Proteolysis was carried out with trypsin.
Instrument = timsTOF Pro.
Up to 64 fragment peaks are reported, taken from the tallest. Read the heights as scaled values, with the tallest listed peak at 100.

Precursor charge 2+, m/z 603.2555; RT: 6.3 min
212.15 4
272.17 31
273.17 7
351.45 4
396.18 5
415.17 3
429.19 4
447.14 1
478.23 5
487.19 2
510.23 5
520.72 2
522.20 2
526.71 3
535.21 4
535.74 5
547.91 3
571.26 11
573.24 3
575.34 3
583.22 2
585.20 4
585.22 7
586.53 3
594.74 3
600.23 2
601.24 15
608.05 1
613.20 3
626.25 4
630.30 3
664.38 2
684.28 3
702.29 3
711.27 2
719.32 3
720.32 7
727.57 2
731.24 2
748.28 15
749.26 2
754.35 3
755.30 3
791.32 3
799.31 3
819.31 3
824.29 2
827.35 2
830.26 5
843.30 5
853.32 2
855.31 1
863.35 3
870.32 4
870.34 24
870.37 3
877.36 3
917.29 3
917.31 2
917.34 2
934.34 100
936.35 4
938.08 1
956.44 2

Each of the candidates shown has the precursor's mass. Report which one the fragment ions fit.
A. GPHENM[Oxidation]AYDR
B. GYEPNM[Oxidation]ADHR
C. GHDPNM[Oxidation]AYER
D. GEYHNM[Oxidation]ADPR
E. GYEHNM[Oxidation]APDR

D fits best.

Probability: 99%
Matched peaks: 272.17 y2, 487.19 b4, 510.23 y8(2+), 571.26 precursor-64(2+), 594.74 precursor-17(2+), 601.24 b5, 702.29 y6-17, 719.32 y6, 731.24 b6-17, 748.28 b6, 791.32 a7, 819.31 b7, 870.34 b8-64, 917.31 b8-17, 934.34 b8